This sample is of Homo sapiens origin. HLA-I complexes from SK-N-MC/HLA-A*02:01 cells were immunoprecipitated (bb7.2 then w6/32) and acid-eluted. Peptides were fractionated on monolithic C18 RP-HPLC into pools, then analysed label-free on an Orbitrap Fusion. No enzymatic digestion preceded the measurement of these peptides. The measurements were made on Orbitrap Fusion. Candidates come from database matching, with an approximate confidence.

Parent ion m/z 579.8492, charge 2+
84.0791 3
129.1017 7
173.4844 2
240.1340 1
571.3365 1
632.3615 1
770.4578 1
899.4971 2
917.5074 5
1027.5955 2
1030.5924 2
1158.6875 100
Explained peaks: 632.36 (y5) | 917.51 (y7) | 1030.59 (y8) | 770.46 (b6) | 899.50 (b7) | 1027.60 (b8) | 571.34 (precursor-NH3 2+) | 1158.69 (precursor)
Rank 1: KLWVKDEKL (confidence 90%)
Modified residues: none
Chemical formula: C55H91N13O14
Precursor mass error: +2.6 ppm
Cleavages seen: 6 of 8
From protein: Kinesin-like protein KIF23 (KIF23, Q02241)
Organism: Homo sapiens
Neutral mass: 1157.684 Da
Residues the ladder does not order: W3-V4, K5-D6